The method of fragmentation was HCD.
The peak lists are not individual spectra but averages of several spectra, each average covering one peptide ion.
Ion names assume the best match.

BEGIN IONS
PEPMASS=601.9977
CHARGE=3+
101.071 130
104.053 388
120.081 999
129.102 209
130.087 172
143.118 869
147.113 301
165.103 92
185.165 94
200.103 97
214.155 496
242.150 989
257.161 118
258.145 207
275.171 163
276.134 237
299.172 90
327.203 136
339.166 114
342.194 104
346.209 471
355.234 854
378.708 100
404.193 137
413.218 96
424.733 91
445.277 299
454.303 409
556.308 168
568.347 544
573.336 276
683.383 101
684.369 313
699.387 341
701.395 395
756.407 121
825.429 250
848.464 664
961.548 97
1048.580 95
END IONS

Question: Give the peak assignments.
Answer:
  147.113 y1
  275.171 y2
  346.209 y3
  445.277 y4
  573.336 y5
  701.395 y6
  848.464 y7
  424.733 y7^2
  961.548 y8
  1048.580 y9
  242.150 b2
  355.234 b3
  454.303 b4
  568.347 b5
  699.387 b6
  756.407 b7
  129.102 y1-H2O
  130.087 y1-NH3
  257.161 y2-H2O
  258.145 y2-NH3
  556.308 y5-NH3
  684.369 y6-NH3
  825.429 b8-H2O
  143.118 a1
  214.155 a2
  200.103 int(AQ)
  276.134 int(FQ)
  299.172 int(QVA)
  327.203 int(IVN)
  404.193 int(FQQ)
  101.071 imm Q
  104.053 imm M
  120.081 imm F

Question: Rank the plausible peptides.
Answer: [Carbamidomethyl]-IAIVNMGSLFQQVAQK
Chance of being right: 0.99
Other contenders: none close

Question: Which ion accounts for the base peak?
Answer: The peak at m/z 120.081 is assigned to imm F, which represents the immonium ion of phenylalanine.